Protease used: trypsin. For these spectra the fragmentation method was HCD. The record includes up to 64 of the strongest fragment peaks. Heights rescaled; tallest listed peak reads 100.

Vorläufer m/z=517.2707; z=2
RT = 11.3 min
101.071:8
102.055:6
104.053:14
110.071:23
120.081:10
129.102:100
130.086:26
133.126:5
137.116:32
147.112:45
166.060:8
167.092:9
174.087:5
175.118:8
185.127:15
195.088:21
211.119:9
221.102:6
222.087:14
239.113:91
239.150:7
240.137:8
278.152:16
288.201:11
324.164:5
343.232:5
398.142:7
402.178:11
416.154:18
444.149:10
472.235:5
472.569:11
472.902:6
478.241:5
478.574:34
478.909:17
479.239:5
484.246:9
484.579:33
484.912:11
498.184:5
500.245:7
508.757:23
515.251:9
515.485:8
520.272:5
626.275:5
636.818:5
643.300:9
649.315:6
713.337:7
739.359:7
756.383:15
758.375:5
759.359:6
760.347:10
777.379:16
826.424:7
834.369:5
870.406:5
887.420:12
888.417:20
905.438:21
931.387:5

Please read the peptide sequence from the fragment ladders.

The precursor ion (m/z 517.2707, charge 2+) has a neutral mass of 1032.527 Da.

The y ions, taken from the C-terminus, build up from water plus a proton (19.018):
y1 147.112: +128.094 = K
y2 278.152: +131.040 = M
y4 520.272: +242.120 = a gap consistent with E + L/I, or K + N, or N + Q
y5 649.315: +129.043 = E
y6 777.379: +128.064 = Q
y7 905.438: +128.059 = Q
Delta mass, final y ion to intact peptide (MH+): 128.10 = K

Beginning at a proton (1.007), read the b ions from the N-terminus:
b(n) 643.300: +642.293 = an unassigned stretch
b(n) 756.383: +113.083 = L/I
b(n) 887.420: +131.037 = M
From the last b ion to the whole peptide (MH+, less water): 128.10 = K

Joining the ladders at b 643.300 and y 520.272: 129.03 = E

The match is the peptide KQQEELMK. Its calculated mass is 1032.527 Da. Telling L from I takes more than these masses.

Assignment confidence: very high
Identified fragments: 147.112 (y1) | 278.152 (y2) | 520.272 (y4) | 649.315 (y5) | 777.379 (y6) | 905.438 (y7) | 643.300 (b5) | 756.383 (b6) | 887.420 (b7) | 129.102 (y1-H2O) | 130.086 (y1-NH3) | 759.359 (y6-H2O) | 760.347 (y6-NH3) | 888.417 (y7-NH3) | 239.150 (b2-H2O) | 240.137 (b2-NH3) | 626.275 (b5-NH3) | 739.359 (b6-NH3) | 870.406 (b7-NH3) | 508.757 (prec-NH3^2) | 101.071 (immonium Q) | 102.055 (immonium E) | 104.053 (immonium M)